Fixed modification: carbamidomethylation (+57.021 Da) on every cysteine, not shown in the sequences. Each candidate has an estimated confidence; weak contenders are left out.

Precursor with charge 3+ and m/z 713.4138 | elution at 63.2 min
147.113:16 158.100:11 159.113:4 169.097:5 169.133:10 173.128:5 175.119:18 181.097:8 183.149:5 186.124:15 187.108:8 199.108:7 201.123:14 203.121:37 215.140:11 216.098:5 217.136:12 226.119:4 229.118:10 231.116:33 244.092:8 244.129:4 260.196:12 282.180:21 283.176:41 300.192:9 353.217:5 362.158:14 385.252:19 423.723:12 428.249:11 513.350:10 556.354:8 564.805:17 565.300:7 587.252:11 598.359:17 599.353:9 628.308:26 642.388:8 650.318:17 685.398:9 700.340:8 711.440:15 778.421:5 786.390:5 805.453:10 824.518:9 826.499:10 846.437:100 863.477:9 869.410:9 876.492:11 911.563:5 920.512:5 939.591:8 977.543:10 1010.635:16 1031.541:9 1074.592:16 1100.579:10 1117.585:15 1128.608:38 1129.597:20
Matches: {"VSLLGLKDLAPGKPVTCEIK": 0.99}
Modified residues: only the fixed ones
Molecular formula: C96H168N24O28S
Monoisotopic mass: 2137.2181 Da
Precursor mass error: +0.7 ppm
Bonds covered: 11 of 19
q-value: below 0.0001
Measured neutral mass: 2137.220 Da
Peak labels: 846.44 is y7, 283.18 is PGK internal, 1128.61 is y10, 282.18 is b3-H2O, 564.81 is y10++, 650.32 is y5, 1010.64 is b10, 147.11 is y1, 260.20 is y2, 423.72 is y7++, 587.25 is PVTCE internal, 428.25 is KDLA internal, 826.50 is b8, 863.48 is y16++, 300.19 is b3, 187.11 is b2, 939.59 is b9, 169.10 is b2-H2O, 778.42 is y14++, 226.12 is APG internal, 159.11 is a2

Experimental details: The sample originates from Dreissena polymorpha. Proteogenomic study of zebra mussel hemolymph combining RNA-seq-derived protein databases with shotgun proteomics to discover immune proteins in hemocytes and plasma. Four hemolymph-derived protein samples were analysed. The proteins were cleaved with trypsin. Acquisition was done on Q Exactive.